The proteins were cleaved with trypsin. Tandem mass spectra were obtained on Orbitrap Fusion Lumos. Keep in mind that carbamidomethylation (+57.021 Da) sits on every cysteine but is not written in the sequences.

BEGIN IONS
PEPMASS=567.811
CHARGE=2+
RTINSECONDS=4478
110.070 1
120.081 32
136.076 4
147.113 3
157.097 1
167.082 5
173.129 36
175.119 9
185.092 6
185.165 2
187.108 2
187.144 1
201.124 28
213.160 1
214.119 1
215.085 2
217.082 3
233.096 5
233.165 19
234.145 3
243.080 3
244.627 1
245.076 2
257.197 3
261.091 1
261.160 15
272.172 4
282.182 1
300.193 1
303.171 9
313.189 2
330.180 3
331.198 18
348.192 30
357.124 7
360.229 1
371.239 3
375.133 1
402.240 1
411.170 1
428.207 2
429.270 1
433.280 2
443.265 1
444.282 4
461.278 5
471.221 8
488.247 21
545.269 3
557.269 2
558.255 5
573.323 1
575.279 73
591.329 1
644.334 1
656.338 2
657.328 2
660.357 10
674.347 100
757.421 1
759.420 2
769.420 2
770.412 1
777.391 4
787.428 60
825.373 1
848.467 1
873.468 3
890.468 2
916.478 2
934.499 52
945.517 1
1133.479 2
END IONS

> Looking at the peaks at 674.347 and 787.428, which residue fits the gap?
That is a gap of 113.081, so it matches leucine or isoleucine (L/I) (residue mass 113.084).

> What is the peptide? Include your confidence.
  SLFLVSPSER - 0.99

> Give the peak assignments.
120.081 (imm. F), 157.097 (int SP-28), 167.082 (int SP-18), 173.129 (a2), 175.119 (y1), 185.092 (int SP), 185.165 (int LV-28), 187.108 (int VS), 201.124 (b2), 213.160 (int LV), 217.082 (int SE), 233.165 (int LF-28), 261.160 (int LF), 282.182 (int LVS-18), 300.193 (int LVS), 330.180 (b3-18), 348.192 (b3), 360.229 (int FLV), 433.280 (a4), 443.265 (b4-18), 461.278 (b4), 471.221 (y4-17), 488.247 (y4), 557.269 (y5-18), 558.255 (y5-17), 575.279 (y5), 656.338 (y6-18), 674.347 (y6), 769.420 (y7-18), 770.412 (y7-17), 787.428 (y7), 934.499 (y8)

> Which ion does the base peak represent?
Assignment for m/z 674.347: y6, i.e. the last 6 residues (VSPSER), charge 1+.

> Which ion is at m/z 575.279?
That's y5 at m/z 575.279, in other words the last 5 residues (SPSER), charge 1+.